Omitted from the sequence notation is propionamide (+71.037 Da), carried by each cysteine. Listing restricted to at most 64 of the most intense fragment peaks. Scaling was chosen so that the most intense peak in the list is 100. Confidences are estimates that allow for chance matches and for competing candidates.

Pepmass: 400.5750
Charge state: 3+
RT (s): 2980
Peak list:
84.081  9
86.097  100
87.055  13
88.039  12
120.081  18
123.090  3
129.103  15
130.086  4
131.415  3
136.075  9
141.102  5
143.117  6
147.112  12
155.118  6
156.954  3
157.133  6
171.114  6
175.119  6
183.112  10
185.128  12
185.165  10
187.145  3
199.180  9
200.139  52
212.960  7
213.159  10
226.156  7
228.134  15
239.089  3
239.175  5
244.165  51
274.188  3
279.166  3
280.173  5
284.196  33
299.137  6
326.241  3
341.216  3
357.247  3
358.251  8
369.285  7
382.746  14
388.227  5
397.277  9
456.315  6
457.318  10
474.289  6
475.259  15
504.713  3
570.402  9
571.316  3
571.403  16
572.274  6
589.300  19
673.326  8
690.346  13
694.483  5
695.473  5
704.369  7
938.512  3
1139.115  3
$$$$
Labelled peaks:
175.12 y1
274.19 y2
388.23 y3
475.26 y4
589.30 y5
690.35 y6
185.13 b2
284.20 b3
397.28 b4
572.27 y5-17
673.33 y6-17
157.13 a2
369.29 a4
326.24 VLI internal
86.10 Imm-L/I
87.06 Imm-N
Candidate: LAVLITNSNVR (prob. 99%)
Theoretical neutral mass: 1198.7034 Da
Error: -0.2 ppm
Explained intensity: 39%
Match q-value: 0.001
Protein match: Galactokinase (GALK1, A6H768)
Residues: 218-228
Protein's organism: Bos taurus
Neutral mass: 1198.703 Da

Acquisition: The sample comes from Bos taurus. Sample conditions: strain: German Holstein; material: kidney cortex and medulla; medium: total mixed ration, 15% crude protein. Digestion was done with trypsin. The measurements were made on Q Exactive HF.